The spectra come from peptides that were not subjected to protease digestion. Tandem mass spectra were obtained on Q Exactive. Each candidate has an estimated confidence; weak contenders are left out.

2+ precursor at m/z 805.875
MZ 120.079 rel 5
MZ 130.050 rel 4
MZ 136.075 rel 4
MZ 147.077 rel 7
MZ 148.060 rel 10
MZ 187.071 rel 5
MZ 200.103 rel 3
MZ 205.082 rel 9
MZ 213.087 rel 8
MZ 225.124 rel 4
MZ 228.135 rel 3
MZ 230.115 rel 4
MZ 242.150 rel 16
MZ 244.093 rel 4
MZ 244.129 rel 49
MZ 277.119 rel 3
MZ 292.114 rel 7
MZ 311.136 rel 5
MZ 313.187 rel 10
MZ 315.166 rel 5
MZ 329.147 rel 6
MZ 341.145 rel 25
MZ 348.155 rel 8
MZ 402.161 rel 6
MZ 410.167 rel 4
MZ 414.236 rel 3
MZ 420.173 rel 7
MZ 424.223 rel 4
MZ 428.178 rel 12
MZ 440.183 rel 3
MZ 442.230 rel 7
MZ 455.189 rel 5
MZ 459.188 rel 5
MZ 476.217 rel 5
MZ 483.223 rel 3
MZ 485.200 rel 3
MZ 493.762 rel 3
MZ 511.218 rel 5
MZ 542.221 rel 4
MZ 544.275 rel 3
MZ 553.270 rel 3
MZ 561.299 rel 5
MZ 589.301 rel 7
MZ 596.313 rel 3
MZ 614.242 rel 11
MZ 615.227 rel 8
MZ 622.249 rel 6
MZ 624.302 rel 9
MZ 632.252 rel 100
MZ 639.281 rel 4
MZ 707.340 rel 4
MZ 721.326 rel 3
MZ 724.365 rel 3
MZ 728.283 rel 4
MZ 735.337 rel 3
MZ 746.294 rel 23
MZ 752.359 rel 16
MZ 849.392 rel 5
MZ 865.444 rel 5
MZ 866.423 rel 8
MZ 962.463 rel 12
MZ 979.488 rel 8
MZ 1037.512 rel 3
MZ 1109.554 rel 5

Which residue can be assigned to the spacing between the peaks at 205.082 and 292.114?
Between the peaks lies a gap of 87.032, matching serine (S), for which the residue mass is 87.032.

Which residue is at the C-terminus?
Glutamate (E).

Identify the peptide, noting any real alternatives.
IQAEFYLNPDQSGE (prob. 0.99)

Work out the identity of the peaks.
148.060	y(1)
205.082	y(2)
292.114	y(3)
420.173	y(4)
632.252	y(6)
746.294	y(7)
242.150	b(2)
313.187	b(3)
442.230	b(4)
589.301	b(5)
752.359	b(6)
865.444	b(7)
979.488	b(8)
130.050	y(1)-H2O
187.071	y(2)-H2O
402.161	y(4)-H2O
614.242	y(6)-H2O
615.227	y(6)-NH3
728.283	y(7)-H2O
225.124	b(2)-NH3
424.223	b(4)-H2O
735.337	b(6)-NH3
962.463	b(8)-NH3
414.236	a(4)
561.299	a(5)
724.365	a(6)
200.103	internal QA
213.087	internal PD
228.135	internal LN
244.093	internal DQ
277.119	internal EF
311.136	internal FY
329.147	internal QAE
341.145	internal PDQ
348.155	internal AEF
428.178	internal PDQS
440.183	internal EFY
455.189	internal NPDQ
476.217	internal QAEF
485.200	internal PDQSG
511.218	internal AEFY
120.079	immonium F
136.075	immonium Y

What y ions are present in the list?
y1, y2, y3, y4, y6 and y7.